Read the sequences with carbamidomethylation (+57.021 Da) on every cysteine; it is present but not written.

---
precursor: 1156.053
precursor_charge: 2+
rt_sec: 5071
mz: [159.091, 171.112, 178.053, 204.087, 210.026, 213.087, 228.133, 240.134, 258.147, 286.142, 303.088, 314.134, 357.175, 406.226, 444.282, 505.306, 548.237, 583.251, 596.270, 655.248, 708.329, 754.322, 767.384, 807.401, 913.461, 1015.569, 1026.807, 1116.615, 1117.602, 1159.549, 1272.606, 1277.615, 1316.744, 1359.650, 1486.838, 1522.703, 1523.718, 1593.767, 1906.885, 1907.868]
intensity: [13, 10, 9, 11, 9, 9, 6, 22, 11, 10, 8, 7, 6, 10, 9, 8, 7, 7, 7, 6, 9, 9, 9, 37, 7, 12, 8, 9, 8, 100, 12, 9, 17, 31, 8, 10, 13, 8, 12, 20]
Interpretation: AVSFPDTAYSLPCYYAVTGTK (99%)
Modifications: only the fixed ones | Formula: C106H155N23O33S | Calculated monoisotopic mass: 2310.0878 Da | Explained intensity: 53% | Backbone bonds with an ion: 10 of 20 | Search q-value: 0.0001 | Neutral mass: 2310.091 Da | Residues whose order the peaks leave open: A1-V2, P5-T7, P12-A16, T18-K21
What each peak is:
m/z 406.23: y4
m/z 505.31: y5
m/z 1159.55: y10
m/z 1272.61: y11
m/z 1359.65: y12
m/z 1522.70: y13
m/z 1593.77: y14
m/z 1906.89: y17
m/z 171.11: b2
m/z 258.15: b3
m/z 240.13: b3-H2O
m/z 213.09: int PD
m/z 314.13: int PDT
m/z 548.24: int PDTAY
m/z 655.25: int PCYYA
m/z 754.32: int PCYYAV
m/z 1523.72: y13 13C

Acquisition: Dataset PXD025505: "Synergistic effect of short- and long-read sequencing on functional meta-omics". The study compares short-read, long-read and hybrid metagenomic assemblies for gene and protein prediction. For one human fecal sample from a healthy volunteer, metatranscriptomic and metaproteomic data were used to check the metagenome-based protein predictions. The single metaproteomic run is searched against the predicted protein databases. Sample conditions: organism: human gut metagenome; material: feces; clinical group: healthy; extract: protein fraction from sequential DNA/RNA/protein extraction, in-gel tryptic digest. For digestion, trypsin was used. These spectra were measured on Q Exactive HF.